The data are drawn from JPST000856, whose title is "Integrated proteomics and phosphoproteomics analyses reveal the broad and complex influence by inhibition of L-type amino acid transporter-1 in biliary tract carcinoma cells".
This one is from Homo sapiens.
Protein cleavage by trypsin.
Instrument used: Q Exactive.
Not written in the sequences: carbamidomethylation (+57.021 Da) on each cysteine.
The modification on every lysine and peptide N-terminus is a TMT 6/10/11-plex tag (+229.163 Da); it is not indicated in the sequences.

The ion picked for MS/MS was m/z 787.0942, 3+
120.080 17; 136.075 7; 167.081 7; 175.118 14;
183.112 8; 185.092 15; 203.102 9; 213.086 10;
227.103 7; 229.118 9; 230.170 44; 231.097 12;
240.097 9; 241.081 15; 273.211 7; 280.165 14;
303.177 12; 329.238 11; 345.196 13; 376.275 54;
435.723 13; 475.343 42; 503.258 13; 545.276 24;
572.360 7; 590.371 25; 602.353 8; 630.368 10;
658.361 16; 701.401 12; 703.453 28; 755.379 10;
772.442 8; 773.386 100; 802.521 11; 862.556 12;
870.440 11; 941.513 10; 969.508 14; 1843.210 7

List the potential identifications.
  N[Deamidated]AELDPVTTEEQVLDVK (99%)

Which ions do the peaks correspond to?
376.275 y1, 475.343 y2, 590.371 y3, 703.453 y4, 802.521 y5, 345.196 b1, 545.276 b3, 658.361 b4, 773.386 b5, 870.440 b6, 969.508 b7, 572.360 y3-H2O, 755.379 b5-H2O, 630.368 a4, 941.513 a7, 185.092 int. DP-CO, 203.102 int. TT, 213.086 int. DP, 229.118 int. LD, 231.097 int. TE, 230.170 cleaved tag

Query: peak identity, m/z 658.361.
The ion b4 accounts for m/z 658.361: the first 4 residues (NAEL), charge 1+.